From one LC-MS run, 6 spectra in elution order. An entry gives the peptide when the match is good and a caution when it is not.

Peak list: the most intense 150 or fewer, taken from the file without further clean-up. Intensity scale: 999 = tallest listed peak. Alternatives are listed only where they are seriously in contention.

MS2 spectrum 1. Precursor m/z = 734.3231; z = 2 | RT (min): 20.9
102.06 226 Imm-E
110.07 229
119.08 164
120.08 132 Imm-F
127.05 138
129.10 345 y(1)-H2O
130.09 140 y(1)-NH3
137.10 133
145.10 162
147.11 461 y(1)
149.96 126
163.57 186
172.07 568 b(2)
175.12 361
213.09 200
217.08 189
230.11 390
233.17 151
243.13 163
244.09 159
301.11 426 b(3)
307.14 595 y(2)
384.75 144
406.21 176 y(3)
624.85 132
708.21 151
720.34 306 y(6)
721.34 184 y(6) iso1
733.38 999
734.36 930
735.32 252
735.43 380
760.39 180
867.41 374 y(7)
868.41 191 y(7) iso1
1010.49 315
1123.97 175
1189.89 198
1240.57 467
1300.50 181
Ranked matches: {"NGENGQFANEVC(cam)K as its M+1 isotope": "98%"}
Formula: C59H91N19O23S | Explained intensity: 36% | Cleavages seen: 7 of 12 | Measured neutral mass: 1466.632 Da (M+1 peak) | Residues whose order the peaks leave open: N1-G2, N4-Q6, A8-E10

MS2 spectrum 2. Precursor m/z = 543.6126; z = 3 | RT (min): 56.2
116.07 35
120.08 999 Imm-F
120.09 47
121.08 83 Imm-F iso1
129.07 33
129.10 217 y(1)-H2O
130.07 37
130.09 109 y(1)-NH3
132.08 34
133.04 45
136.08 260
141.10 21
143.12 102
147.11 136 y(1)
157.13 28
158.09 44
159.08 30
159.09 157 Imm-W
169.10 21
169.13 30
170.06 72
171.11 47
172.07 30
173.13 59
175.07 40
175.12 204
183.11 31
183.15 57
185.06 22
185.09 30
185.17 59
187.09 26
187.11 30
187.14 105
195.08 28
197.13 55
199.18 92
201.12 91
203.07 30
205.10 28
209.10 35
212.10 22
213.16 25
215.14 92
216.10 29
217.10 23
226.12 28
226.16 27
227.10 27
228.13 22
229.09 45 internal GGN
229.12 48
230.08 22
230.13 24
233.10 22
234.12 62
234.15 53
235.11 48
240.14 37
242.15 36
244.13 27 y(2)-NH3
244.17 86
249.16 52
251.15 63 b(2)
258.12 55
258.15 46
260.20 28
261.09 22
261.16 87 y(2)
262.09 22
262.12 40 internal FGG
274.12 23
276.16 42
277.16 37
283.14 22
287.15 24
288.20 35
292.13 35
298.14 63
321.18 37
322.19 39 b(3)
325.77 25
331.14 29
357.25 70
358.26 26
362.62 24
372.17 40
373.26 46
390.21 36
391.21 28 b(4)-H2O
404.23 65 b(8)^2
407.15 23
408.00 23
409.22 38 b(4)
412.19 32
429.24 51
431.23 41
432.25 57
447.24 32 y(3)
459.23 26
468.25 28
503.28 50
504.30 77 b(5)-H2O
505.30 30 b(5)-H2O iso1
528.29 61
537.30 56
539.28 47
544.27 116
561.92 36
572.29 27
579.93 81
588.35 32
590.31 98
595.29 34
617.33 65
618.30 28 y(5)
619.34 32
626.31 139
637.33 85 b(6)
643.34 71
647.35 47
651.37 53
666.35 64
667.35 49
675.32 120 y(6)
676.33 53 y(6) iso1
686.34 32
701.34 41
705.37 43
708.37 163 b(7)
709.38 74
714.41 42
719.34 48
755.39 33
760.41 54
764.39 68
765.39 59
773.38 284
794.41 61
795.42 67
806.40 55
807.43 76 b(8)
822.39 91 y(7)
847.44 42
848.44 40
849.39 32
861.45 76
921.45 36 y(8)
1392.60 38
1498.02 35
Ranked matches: {"LHASLDAVFGGNWNK": "99%"}
Formula: C74H109N21O21 | Explained intensity: 32% | Cleavages seen: 11 of 14 | Measured neutral mass: 1627.816 Da | Residues whose order the peaks leave open: L1-H2, L5-D6, G11-N12

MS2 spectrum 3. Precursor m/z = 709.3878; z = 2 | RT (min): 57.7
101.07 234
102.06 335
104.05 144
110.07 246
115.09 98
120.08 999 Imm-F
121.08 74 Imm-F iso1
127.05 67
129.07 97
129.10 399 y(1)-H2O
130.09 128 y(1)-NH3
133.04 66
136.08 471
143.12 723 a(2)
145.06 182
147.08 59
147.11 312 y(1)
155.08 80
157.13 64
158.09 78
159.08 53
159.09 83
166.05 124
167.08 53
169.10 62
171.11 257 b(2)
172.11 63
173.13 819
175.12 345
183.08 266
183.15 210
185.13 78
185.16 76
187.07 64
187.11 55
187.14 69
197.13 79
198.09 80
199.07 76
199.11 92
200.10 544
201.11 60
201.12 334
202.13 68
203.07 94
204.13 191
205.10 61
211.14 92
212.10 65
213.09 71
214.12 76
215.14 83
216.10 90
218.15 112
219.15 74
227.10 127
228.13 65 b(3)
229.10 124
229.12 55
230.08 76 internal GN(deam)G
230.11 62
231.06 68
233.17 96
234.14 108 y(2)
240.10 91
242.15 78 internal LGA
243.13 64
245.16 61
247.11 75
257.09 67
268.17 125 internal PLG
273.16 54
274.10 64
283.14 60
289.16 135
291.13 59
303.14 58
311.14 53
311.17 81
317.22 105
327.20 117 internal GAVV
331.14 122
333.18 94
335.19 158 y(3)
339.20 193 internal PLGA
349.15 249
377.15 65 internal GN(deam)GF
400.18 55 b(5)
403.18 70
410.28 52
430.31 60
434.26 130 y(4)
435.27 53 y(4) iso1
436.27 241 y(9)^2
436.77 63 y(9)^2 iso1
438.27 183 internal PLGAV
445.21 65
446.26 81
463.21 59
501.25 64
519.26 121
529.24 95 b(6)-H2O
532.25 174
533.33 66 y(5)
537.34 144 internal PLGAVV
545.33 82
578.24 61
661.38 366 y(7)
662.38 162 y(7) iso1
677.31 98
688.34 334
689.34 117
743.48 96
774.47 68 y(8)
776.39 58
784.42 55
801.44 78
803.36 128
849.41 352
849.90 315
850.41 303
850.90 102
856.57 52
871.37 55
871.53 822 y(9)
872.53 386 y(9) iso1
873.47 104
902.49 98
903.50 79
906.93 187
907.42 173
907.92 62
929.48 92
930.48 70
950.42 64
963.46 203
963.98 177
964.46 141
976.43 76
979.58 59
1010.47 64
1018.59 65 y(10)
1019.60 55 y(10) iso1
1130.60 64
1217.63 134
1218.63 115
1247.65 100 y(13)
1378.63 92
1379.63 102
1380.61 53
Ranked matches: {"GIGN(deam)GFPLGAVVTSK": "98%"}
Formula: C64H104N16O20 | Explained intensity: 33% | Cleavages seen: 11 of 14 | Measured neutral mass: 1416.761 Da | Residues whose order the peaks leave open: G1-I2, N4-G5, G9-A10

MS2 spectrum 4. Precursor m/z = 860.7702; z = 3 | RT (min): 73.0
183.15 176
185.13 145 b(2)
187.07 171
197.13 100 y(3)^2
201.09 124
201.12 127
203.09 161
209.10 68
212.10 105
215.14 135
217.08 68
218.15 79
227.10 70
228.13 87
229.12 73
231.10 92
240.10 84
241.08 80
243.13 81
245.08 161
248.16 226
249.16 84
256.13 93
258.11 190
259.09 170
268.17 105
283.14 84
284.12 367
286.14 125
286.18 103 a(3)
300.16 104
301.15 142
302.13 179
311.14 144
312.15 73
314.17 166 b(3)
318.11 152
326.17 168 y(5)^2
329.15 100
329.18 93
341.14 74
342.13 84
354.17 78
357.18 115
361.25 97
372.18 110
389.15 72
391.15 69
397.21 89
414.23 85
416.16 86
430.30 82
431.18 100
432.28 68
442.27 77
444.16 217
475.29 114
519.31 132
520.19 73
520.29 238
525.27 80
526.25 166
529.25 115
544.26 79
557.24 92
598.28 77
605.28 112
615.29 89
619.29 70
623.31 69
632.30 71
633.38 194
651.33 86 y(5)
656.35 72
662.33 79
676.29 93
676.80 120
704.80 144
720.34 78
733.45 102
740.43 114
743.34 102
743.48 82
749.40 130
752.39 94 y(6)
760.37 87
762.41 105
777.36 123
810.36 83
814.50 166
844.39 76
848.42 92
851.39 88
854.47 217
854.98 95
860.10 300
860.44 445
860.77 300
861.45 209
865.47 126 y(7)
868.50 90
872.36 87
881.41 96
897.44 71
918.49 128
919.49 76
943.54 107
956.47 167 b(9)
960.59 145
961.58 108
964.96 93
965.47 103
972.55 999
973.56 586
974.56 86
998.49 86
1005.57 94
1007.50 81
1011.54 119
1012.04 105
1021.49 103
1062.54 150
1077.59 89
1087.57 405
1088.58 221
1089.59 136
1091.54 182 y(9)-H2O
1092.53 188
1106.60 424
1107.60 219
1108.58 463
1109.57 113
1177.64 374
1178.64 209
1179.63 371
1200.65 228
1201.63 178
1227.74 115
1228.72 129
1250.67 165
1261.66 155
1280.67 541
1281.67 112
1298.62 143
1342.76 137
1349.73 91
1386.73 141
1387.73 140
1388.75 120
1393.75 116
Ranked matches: {"LAELNDSVNVQVSTDELTEEFVK as its M+1 isotope": "35%"}
Measured neutral mass: 2579.289 Da (M+1 peak)

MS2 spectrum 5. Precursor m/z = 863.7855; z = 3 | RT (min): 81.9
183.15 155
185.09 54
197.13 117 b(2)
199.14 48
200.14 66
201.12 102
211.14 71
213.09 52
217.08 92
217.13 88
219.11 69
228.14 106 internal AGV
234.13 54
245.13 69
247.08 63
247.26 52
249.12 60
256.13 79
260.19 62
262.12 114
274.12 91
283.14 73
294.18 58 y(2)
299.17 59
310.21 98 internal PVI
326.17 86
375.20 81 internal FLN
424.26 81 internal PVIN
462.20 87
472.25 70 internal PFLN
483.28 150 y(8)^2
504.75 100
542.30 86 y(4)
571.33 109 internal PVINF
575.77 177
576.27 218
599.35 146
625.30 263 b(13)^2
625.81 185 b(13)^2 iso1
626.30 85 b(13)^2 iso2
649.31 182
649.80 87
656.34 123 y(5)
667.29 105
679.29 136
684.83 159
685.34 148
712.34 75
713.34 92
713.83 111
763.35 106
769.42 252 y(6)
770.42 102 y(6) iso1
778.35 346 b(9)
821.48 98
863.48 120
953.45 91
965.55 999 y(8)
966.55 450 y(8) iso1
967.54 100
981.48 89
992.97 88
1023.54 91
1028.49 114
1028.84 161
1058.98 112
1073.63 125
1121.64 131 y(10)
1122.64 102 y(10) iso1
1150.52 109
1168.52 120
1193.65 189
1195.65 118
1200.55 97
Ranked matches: {"VPGGGSDHAPFLNFAGVPVINFTFK as its M+1 isotope": "90%"}
Formula: C123H178N30O32 | Explained intensity: 42% | Cleavages seen: 9 of 24 | Measured neutral mass: 2588.335 Da (M+1 peak) | Residues whose order the peaks leave open: V1-P2, G3-A9, P10-N13, F14-A15, G16-V17, P18-V19, F22-T23, F24-K25

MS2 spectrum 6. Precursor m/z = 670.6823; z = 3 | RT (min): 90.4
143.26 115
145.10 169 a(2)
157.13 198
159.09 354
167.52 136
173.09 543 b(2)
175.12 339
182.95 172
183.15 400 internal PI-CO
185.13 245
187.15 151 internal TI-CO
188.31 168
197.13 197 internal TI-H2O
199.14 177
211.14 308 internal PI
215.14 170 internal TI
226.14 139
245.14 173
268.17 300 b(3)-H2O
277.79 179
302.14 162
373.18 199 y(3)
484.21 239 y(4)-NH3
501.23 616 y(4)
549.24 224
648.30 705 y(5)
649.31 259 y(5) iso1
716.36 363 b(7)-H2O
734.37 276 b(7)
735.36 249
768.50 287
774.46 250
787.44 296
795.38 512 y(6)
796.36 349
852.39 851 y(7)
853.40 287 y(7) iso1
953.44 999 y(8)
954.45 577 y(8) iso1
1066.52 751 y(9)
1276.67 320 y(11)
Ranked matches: {"ATITAEFPILTGFFQN(-nh3)EK": "70%", "ATITAEFPILTGFFQ(-nh3)NEK": "5%"}
The peaks do not settle the modification site.
Measured neutral mass: 2009.025 Da

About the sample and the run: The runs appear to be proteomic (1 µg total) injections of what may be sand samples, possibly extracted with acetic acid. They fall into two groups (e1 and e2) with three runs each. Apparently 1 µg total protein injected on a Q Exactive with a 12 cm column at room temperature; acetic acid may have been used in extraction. Cleavage enzyme: trypsin. Frag. method: HCD.